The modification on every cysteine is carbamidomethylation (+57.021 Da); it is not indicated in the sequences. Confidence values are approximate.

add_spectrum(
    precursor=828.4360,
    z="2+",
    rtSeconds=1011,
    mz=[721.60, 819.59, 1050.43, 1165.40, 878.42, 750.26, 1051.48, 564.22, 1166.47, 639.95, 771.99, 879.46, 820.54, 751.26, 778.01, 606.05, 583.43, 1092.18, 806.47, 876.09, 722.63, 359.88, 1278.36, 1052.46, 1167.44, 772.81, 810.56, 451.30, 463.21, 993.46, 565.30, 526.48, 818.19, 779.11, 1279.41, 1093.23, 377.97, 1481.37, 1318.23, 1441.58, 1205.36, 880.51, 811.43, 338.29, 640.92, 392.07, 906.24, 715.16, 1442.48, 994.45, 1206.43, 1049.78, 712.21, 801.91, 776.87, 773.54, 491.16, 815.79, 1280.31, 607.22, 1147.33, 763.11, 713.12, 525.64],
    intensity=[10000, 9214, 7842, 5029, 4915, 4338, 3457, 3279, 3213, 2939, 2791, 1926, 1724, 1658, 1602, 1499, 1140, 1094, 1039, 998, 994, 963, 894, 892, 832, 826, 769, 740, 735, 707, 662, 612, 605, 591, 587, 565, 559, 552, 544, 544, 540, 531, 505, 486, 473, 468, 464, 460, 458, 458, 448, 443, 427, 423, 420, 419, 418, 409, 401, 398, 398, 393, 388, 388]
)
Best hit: ITYIDGDKGELLYR (0.99)
Chemical formula: C75H118N18O24; Calculated monoisotopic mass: 1654.8566 Da; Mass error: +0.5 ppm; Bonds covered: 10 of 13; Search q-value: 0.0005; Observed mass: 1654.857 Da; Residues whose order the peaks leave open: G9-E10, L12-R14
Annotation: 721.60 -> y12++, 819.59 -> p-H2O++, 1050.43 -> y9, 1165.40 -> y10, 878.42 -> y7, 750.26 -> y6, 1051.48 -> y9 isotope, 564.22 -> y4, 1166.47 -> y10 isotope, 639.95 -> y11++, 771.99 -> y13++, 879.46 -> y7 isotope, 751.26 -> y6 isotope, 778.01 -> b7, 606.05 -> b5, 583.43 -> y10++, 1092.18 -> b10, 359.88 -> b3-H2O, 1278.36 -> y11, 451.30 -> y3, 463.21 -> a4, 993.46 -> y8, 565.30 -> y4 isotope, 779.11 -> b7 isotope, 1279.41 -> y11 isotope, 1093.23 -> b10 isotope, 377.97 -> b3, 1441.58 -> y12, 1205.36 -> b11, 906.24 -> b8, 1442.48 -> y12 isotope, 994.45 -> y8 isotope, 1206.43 -> b11 isotope, 491.16 -> b4, 607.22 -> b5 isotope, 1147.33 -> y10-H2O, 525.64 -> y9++

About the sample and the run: Peptides were produced with trypsin as the protease. The experiment used LTQ Orbitrap as its mass spectrometer. Fragment masses are of low resolution, good to about 0.5 m/z.